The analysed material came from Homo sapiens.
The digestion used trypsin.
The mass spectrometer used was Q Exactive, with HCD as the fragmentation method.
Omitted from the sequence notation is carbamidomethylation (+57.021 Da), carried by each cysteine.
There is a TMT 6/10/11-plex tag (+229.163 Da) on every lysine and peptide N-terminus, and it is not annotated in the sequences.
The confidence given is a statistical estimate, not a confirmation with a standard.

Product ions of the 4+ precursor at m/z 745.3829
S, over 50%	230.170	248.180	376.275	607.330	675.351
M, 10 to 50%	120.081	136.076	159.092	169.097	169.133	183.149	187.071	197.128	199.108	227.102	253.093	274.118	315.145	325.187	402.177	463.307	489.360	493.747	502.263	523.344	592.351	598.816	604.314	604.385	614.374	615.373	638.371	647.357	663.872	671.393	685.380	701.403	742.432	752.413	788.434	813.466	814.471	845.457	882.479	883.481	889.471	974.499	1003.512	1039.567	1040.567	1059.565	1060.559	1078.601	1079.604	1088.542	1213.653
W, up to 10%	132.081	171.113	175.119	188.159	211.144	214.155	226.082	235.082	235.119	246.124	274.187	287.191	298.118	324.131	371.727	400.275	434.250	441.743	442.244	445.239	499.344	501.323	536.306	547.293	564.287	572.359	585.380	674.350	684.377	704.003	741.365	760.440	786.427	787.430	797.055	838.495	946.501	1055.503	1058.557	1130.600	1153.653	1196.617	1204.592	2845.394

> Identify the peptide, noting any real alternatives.
SETGALGENYSWQIPINHNDFK (0.99)

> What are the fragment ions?
imm(F) (120.081); imm(Y) (136.076); imm(W) (159.092); LG internal (171.113); IP-CO internal (183.149); GE internal (187.071); IP internal (211.144); whole tag (230.170); SW-CO internal (246.124); SW internal (274.118); WQ internal (315.145); PIN internal (325.187); y1+ (376.275); SWQ internal (402.177); y5++ (445.239); y6-NH3++ (493.747); y6++ (502.263); y2+ (523.344); b3+ (547.293); y8-NH3++ (598.816); b4+ (604.314); y8++ (607.330); y3+ (638.371); a5+ (647.357); y9++ (663.872); b5+ (675.351); y4+ (752.413); a6+ (760.440); b6+ (788.434); b7+ (845.457); y5+ (889.471); a8+ (946.501); b8+ (974.499); y6+ (1003.512); b9+ (1088.542); y8-NH3+ (1196.617); y8+ (1213.653)